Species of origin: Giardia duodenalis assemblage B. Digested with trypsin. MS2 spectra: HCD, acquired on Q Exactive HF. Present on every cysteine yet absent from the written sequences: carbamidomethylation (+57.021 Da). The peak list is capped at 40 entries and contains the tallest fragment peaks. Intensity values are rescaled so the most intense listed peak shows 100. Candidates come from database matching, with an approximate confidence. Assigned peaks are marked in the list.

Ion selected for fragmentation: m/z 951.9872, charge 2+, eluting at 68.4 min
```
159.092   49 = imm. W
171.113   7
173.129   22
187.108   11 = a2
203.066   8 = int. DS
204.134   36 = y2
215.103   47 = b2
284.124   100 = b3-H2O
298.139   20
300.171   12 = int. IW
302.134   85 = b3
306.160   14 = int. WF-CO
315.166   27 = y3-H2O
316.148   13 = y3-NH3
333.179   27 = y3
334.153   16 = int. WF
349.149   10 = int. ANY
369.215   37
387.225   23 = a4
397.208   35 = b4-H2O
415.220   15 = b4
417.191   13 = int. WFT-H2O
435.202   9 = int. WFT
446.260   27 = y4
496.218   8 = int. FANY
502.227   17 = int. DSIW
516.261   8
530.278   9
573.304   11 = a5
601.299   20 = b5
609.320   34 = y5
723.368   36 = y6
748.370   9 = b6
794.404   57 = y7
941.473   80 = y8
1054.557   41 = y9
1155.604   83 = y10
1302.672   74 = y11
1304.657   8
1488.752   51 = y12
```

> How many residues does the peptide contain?
Peptide length = 16 residues.

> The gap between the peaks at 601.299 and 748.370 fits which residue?
Gap: 147.071 | Match: phenylalanine (F) | Residue mass: 147.068

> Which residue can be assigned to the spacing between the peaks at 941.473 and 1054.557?
Between the peaks lies a gap of 113.084, matching leucine or isoleucine (L/I), for which the residue mass is 113.084.

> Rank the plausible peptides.
VDSIWFTLFANYLEGK - very strong

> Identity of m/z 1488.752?
m/z 1488.752: y12, the last 12 residues (WFTLFANYLEGK), charge 1+.

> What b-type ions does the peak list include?
b2, b3, b4, b5 and b6.